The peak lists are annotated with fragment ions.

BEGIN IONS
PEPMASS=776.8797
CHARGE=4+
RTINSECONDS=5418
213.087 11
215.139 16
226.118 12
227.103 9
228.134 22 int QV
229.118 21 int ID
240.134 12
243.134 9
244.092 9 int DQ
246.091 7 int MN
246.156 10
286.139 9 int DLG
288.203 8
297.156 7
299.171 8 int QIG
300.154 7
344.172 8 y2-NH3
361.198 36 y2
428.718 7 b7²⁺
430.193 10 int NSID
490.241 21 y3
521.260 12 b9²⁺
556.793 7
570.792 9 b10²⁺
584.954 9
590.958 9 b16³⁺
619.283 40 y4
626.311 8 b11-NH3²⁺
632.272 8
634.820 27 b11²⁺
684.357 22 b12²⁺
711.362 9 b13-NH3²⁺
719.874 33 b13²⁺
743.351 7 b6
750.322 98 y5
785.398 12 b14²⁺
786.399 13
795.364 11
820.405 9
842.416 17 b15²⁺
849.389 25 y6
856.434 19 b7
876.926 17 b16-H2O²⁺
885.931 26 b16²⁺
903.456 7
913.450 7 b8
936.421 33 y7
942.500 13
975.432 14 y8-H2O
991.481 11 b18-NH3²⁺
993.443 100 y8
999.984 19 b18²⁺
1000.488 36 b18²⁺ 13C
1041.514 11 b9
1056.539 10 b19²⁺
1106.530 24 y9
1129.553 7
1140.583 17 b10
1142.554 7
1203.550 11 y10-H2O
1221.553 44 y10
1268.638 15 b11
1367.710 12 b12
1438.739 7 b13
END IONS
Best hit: FSKHDQIGQVQVAMNSIDLGSVMEEWR (99%)
Chemical formula: C134H210N38O43S2; Monoisotopic mass: 3103.4855 Da; Precursor error: +1.3 ppm; Matched intensity: 83%; Cleavages seen: 20 of 26; Measured neutral mass: 3103.490 Da; Stretches of unproven order: F1-Q6, W26-R27

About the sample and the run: The study covers Homo sapiens and Doryteuthis pealeii. The study examines how extensive ADAR-mediated RNA editing (protein recoding) in the squid Doryteuthis pealeii reshapes the proteome, covering protein abundance, stability, subcellular localization, post-translational modifications and enzyme activity. It uses multi-protease abundance proteomics, phosphoproteomics and solvent-shift assays, with follow-up functional work on edited variants of the E3 ligase MARCHF5. Enzymatic digestion was performed using trypsin. Instrument: Orbitrap Exploris 480; fragmentation: HCD.